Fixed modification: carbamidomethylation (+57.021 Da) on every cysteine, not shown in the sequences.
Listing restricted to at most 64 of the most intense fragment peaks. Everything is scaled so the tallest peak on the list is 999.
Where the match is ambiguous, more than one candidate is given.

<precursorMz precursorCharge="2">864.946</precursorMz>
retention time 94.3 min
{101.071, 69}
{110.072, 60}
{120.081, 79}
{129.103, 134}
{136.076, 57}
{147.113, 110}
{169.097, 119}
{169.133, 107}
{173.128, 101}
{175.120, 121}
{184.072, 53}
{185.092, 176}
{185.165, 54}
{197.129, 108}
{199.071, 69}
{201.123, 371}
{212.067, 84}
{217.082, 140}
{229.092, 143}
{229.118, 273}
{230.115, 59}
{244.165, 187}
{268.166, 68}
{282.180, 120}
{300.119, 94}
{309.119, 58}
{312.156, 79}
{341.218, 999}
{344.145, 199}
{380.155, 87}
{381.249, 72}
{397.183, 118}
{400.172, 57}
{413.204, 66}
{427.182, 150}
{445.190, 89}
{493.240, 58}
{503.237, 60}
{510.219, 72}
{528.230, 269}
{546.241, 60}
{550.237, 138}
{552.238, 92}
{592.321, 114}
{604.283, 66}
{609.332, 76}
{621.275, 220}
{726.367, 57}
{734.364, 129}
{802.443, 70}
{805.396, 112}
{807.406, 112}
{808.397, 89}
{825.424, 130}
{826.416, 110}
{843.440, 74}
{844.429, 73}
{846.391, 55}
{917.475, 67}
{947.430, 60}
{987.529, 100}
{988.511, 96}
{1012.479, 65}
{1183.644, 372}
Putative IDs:
- DLDTTPVANGFASVPPK, probability 99%
Mods: none
Elemental formula: C77H121N19O26
Share of listed intensity explained: 51%
Protein match: unspecific monooxygenase (Cyp2c65, Q148B1)
Species: Mus musculus
Measured neutral mass: 1727.877 Da
Order not shown by the fragments: D1-L2, P6-V7, A8-N9, G10-V14
Peak identities:
{101.071, 69} "?"
{110.072, 60} "?"
{120.081, 79} "imm(F)"
{129.103, 134} "y1-H2O"
{136.076, 57} "?"
{147.113, 110} "y1"
{169.097, 119} "?"
{169.133, 107} "int. PV-CO"
{173.128, 101} "?"
{175.120, 121} "?"
{184.072, 53} "?"
{185.092, 176} "?"
{185.165, 54} "?"
{197.129, 108} "int. PV"
{199.071, 69} "int. DT-H2O"
{201.123, 371} "a2"
{212.067, 84} "?"
{217.082, 140} "int. DT"
{229.092, 143} "?"
{229.118, 273} "b2"
{230.115, 59} "?"
{244.165, 187} "y2"
{268.166, 68} "int. PVA"
{282.180, 120} "?"
{300.119, 94} "?"
{309.119, 58} "?"
{312.156, 79} "?"
{341.218, 999} "y3"
{344.145, 199} "b3"
{380.155, 87} "?"
{381.249, 72} "?"
{397.183, 118} "?"
{400.172, 57} "?"
{413.204, 66} "?"
{427.182, 150} "b4-H2O"
{445.190, 89} "b4"
{493.240, 58} "?"
{503.237, 60} "?"
{510.219, 72} "?"
{528.230, 269} "b5-H2O"
{546.241, 60} "b5"
{550.237, 138} "?"
{552.238, 92} "?"
{592.321, 114} "y12 2+"
{604.283, 66} "?"
{609.332, 76} "?"
{621.275, 220} "?"
{726.367, 57} "?"
{734.364, 129} "?"
{802.443, 70} "y8"
{805.396, 112} "?"
{807.406, 112} "?"
{808.397, 89} "?"
{825.424, 130} "?"
{826.416, 110} "?"
{843.440, 74} "?"
{844.429, 73} "?"
{846.391, 55} "?"
{917.475, 67} "?"
{947.430, 60} "?"
{987.529, 100} "y10"
{988.511, 96} "?"
{1012.479, 65} "?"
{1183.644, 372} "y12"
Probably mixed in: NNPAIVVIGNNGQINYDHQNDGATQALASCQR/4 at m/z 863.92, with 175.120: y1, 229.092: b2, 397.183: b4, 550.237: y4, 609.332: b6, 621.275: y5, 734.364: y6, 805.396: y7

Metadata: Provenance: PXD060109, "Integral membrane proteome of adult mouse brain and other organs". organism=Mus musculus. Sample details: genotype: wild type; material: intestine; extract: integral membrane fraction (carbonate-extracted); time: adult. Peptides were produced with trypsin as the protease.